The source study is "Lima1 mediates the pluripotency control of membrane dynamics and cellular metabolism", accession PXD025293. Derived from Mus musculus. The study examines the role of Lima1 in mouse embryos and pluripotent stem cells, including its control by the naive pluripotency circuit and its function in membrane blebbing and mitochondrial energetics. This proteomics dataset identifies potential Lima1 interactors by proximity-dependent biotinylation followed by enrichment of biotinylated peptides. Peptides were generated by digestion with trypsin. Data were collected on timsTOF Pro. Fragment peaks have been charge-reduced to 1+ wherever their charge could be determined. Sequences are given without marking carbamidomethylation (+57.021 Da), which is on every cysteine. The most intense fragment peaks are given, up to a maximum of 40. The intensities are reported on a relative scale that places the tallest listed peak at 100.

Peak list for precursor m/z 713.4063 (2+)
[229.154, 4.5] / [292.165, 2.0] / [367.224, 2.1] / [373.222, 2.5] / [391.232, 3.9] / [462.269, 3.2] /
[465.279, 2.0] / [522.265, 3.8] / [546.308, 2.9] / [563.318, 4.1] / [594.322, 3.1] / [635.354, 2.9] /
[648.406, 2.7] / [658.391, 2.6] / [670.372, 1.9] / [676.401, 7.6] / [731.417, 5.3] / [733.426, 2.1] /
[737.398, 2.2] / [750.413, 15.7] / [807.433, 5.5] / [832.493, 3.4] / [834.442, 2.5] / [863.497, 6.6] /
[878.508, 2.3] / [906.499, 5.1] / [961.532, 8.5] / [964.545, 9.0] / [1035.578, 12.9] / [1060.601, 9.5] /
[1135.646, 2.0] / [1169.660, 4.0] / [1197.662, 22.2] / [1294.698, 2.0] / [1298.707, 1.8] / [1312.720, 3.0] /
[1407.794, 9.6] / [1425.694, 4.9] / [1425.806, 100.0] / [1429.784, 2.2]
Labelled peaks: 229.15 y2, 465.28 y4, 594.32 y5, 750.41 y7, 863.50 y8, 964.55 y9, 1035.58 y10, 292.17 b2, 391.23 b3, 462.27 b4, 563.32 b5, 676.40 b6, 733.43 b7, 832.49 b8, 961.53 b9, 1060.60 b10, 1197.66 b11, 373.22 b3-H2O, 658.39 b6-H2O, 648.41 a6, 1169.66 a11, 1425.81 p
Peptide: KYVATLGVEVHPL
Confidence: 99%
Also possible: none close
Elemental formula: C67H108N16O18
Calculated monoisotopic mass: 1424.8028 Da
Precursor mass error: -3.3 ppm
Share of listed intensity explained: 79%